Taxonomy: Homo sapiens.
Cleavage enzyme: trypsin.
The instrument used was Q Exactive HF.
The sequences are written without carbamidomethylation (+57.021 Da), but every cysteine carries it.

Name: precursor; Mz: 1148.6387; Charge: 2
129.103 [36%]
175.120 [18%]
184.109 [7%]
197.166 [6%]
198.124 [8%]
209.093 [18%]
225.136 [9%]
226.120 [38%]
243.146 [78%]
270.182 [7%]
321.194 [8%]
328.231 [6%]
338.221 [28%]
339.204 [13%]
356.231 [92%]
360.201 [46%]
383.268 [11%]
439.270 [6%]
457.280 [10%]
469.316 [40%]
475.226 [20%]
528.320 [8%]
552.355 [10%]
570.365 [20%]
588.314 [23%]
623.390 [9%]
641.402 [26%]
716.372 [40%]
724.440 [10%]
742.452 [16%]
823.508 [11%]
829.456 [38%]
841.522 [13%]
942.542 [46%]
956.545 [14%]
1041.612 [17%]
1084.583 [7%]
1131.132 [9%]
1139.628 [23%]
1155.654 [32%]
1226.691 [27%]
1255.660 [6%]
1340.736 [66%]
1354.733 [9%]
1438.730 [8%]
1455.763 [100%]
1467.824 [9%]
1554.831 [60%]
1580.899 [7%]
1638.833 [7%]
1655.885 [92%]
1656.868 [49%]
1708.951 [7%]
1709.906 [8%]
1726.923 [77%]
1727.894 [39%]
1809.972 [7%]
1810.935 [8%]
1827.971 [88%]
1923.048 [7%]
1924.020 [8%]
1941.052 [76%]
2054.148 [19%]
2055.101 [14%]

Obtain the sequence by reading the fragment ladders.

The neutral mass calculated from the precursor m/z 1148.6387 and charge 2+ is 2295.263 Da.

y ladder, starting at 19.018 for water plus a proton, read from the C-terminus:
y1 175.120: +156.102 = R
y3 360.201: +185.081 = a gap that may be A + N, or G + Q (this step gives no order)
y4 475.226: +115.025 = D
y5 588.314: +113.088 = L/I
y6 716.372: +128.058 = Q
y7 829.456: +113.084 = L/I
y8 942.542: +113.086 = L/I
y9 1041.612: +99.070 = V
y10 1155.654: +114.042 = N
y11 1226.691: +71.037 = A
y12 1340.736: +114.045 = N
y13 1455.763: +115.027 = D
y14 1554.831: +99.068 = V
y15 1655.885: +101.054 = T
y16 1726.923: +71.038 = A
y17 1827.971: +101.048 = T
y18 1941.052: +113.081 = L/I
y19 2054.148: +113.096 = L/I
Delta mass, final y ion to intact peptide (MH+): 242.12 = a gap that may be E + L/I, or K + N (this step gives no order)

The b ladder begins at 1.007 (a proton) and is read from the N-terminus:
b2 243.146: +242.139 = a gap that may be E + L/I, or K + N (this step gives no order)
b3 356.231: +113.085 = L/I
b4 469.316: +113.085 = L/I
b5 570.365: +101.049 = T
b6 641.402: +71.037 = A
b7 742.452: +101.050 = T
b8 841.522: +99.070 = V
b9 956.545: +115.023 = D
b 1255.660: +299.115 = a gap of unknown composition
b 1354.733: +99.073 = V
b 1467.824: +113.091 = L/I
b 1580.899: +113.075 = L/I

What the steps support is <gap 242.139>LLTATVDNANVLLQLD<gap 185.081>R; they leave the rest open. L = Leu or Ile.

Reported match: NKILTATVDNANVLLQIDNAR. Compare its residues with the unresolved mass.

Gap 242.139 -> NK (242.138)
Gap 185.081 -> NA (185.080)
Calculated mass 2295.255 Da; observed 2295.263 Da.

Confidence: 0.99
Explained peaks: 175.12 y1, 225.14 b2-18, 226.12 b2-17, 243.15 b2, 338.22 b3-18, 339.20 b3-17, 356.23 b3, 360.20 y3, 469.32 b4, 475.23 y4, 552.36 b5-18, 570.37 b5, 588.31 y5, 623.39 b6-18, 641.40 b6, 716.37 y6, 724.44 b7-18, 742.45 b7, 823.51 b8-18, 829.46 y7, 841.52 b8, 942.54 y8, 956.55 b9, 1041.61 y9, 1139.63 precursor-18^2, 1155.65 y10, 1226.69 y11, 1255.66 b12, 1340.74 y12, 1354.73 b13, 1438.73 y13-17, 1455.76 y13, 1467.82 b14, 1554.83 y14, 1580.90 b15, 1655.89 y15, 1726.92 y16, 1810.94 y17-17, 1827.97 y17, 1923.05 y18-18, 1924.02 y18-17, 1941.05 y18, 2054.15 y19